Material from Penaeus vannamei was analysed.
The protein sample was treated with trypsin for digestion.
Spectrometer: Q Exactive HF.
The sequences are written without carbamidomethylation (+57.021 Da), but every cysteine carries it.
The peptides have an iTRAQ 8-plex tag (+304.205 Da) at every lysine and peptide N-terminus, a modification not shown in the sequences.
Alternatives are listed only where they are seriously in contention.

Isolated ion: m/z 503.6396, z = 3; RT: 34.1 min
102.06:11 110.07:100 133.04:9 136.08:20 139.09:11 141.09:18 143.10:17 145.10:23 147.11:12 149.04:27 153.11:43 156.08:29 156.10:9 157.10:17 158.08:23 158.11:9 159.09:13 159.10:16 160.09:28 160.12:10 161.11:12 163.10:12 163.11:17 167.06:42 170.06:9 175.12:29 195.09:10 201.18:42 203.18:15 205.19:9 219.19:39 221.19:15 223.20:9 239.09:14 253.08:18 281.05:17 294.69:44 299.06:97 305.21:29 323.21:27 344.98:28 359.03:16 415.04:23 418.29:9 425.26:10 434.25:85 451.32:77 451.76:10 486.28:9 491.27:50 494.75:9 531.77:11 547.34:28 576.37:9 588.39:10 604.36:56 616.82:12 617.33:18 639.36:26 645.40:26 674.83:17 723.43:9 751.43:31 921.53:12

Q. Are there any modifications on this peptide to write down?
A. No reportable modification.

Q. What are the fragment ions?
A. 102.06 -> imm(E), 110.07 -> imm(H), 294.69 -> y2++, 451.32 -> y1+, 491.27 -> b2+, 576.37 -> a3+, 604.36 -> b3+, 645.40 -> y3+, 723.43 -> a4+, 751.43 -> b4+, 921.53 -> b6+

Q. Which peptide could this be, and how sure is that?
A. GEIFLGHK (prob. 0.99)

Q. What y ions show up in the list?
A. y1, y2 and y3.

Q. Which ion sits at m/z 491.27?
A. That's b2+ at m/z 491.27, in other words the first 2 residues (GE), charge 1+.